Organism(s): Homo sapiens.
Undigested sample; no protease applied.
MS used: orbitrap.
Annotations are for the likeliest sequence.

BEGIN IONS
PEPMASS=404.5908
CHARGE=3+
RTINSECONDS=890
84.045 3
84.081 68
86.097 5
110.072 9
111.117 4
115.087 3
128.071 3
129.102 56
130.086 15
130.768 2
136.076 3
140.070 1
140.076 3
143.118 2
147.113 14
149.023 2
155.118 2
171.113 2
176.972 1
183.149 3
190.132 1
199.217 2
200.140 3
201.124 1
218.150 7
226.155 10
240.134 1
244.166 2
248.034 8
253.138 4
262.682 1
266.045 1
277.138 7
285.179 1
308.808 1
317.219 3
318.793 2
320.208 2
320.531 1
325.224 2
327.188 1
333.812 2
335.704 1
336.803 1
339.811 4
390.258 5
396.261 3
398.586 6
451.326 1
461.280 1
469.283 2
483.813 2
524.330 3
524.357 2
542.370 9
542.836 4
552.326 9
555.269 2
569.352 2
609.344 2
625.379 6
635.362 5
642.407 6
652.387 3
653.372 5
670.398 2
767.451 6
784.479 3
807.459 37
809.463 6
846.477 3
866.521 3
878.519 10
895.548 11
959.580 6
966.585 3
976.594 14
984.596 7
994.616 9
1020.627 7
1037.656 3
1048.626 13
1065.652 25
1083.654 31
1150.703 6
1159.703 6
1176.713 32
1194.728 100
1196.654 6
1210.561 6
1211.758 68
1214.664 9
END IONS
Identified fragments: imm(Q-NH3) = 84.045 | imm(K-NH3) = 84.081 | y1-H2O = 129.102 | y1-NH3 = 130.086 | y1 = 147.113 | y2-H2O = 200.140 | y2-NH3 = 201.124 | y2 = 218.150 | b5++ = 285.179 | y3 = 317.219 | internal-PKV = 325.224 | b6-NH3++ = 327.188 | b6++ = 335.704 | internal-PKVA = 396.261 | parent-H2O+++ = 398.586 | b10-H2O++ = 524.330 | y5 = 542.370 | b5-NH3 = 552.326 | b5 = 569.352 | a6 = 642.407 | b6-H2O = 652.387 | b6-NH3 = 653.372 | b6 = 670.398 | b7 = 767.451 | b8-NH3 = 878.519 | b8 = 895.548 | y9-H2O = 966.585 | y9 = 984.596 | b9 = 994.616 | a10 = 1037.656 | b10-NH3 = 1048.626 | b10 = 1065.652 | parent = 1211.758
Top hit: KVRGQTPKVAK (99%)
Chemical formula: C53H98N18O14
Calculated monoisotopic mass: 1210.7510 Da
Precursor mass error: -0.3 ppm
Share of listed intensity explained: 49%
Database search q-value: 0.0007
From protein: Ubiquitin-like FUBI-ribosomal protein eS30 fusion protein (FAU, P62861)
Protein's organism: Homo sapiens
Observed mass: 1210.751 Da